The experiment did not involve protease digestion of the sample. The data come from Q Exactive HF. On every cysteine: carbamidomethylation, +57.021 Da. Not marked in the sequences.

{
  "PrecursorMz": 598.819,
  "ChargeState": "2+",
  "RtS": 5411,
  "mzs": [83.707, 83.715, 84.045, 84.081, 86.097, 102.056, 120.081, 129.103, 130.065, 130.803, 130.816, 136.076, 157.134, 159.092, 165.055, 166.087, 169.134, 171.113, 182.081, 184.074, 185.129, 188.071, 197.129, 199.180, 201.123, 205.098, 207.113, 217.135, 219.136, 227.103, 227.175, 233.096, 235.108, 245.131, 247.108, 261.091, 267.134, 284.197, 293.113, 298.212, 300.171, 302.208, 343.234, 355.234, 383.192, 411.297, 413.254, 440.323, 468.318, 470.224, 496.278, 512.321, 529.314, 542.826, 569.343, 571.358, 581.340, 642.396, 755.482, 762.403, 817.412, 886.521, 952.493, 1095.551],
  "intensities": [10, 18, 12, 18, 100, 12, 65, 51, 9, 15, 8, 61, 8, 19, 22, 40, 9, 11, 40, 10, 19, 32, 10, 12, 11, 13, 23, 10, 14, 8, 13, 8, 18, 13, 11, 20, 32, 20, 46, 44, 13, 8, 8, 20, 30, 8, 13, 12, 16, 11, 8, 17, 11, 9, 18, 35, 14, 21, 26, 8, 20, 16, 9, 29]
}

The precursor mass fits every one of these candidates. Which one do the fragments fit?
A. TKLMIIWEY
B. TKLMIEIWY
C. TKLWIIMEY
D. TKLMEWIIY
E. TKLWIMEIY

TKLWIIMEY, candidate C.

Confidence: 0.90
Fragment annotation: y1 at 182.081, b3 at 343.234, b4 at 529.314, b5 at 642.396, b6 at 755.482, b7 at 886.521, y2-H2O at 293.113, internal LWI at 413.254, E-H2O immonium at 84.045, K-NH3 immonium at 84.081, L/I immonium at 86.097, E immonium at 102.056, Y immonium at 136.076, W immonium at 159.092